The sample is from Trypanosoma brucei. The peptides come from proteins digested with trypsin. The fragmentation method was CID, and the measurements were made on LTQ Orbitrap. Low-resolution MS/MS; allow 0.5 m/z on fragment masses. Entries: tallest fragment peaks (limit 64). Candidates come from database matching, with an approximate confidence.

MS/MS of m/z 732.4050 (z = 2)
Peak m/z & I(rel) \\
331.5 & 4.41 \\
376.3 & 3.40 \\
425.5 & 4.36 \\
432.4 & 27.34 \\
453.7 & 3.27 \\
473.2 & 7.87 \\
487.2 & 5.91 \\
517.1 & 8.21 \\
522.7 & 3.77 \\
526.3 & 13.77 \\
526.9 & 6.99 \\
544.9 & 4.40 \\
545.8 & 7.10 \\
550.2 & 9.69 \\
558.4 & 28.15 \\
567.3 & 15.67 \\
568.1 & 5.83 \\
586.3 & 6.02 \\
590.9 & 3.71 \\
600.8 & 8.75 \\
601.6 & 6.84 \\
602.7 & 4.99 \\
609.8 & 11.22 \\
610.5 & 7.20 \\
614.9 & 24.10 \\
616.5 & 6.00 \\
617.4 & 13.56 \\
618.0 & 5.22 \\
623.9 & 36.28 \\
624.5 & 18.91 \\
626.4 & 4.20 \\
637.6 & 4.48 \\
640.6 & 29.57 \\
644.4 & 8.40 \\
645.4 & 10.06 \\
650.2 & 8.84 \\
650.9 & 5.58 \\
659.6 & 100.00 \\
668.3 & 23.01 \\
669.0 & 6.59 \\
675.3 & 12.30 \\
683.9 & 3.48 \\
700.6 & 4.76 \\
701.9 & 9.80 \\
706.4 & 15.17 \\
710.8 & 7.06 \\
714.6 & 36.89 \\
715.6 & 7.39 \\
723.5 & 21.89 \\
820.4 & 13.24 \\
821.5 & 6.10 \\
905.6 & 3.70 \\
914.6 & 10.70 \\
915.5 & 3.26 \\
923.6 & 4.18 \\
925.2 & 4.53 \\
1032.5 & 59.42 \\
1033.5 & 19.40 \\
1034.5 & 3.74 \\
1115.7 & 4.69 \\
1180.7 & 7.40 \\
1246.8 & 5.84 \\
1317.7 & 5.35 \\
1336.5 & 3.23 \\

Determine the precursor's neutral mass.
(m/z − 1.00728) × 2 = 1462.795 Da.

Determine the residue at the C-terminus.
K = lysine.

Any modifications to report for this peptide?
No, nothing to report.

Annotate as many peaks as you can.
y4	432.4
y6 +PD	644.4
y8 +RN	914.6
y9 2+ +H	526.3
y10 +E	1180.7
y10 2+	590.9
y11 2+ +V	640.6
b5	550.2
b6 +R	706.4
b7 +N	820.4
b9 +PD	1032.5
b10 2+ +T	567.3
b11 +L	1246.8
b11 2+	623.9
b12 +A	1317.7
b12 2+	659.6
y6-H2O	626.4
precursor-H2O 2+	723.5
b7 isotope	821.5
y8 isotope	915.5

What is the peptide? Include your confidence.
ALVEHRNPDTLAK
Match confidence: firm, 99%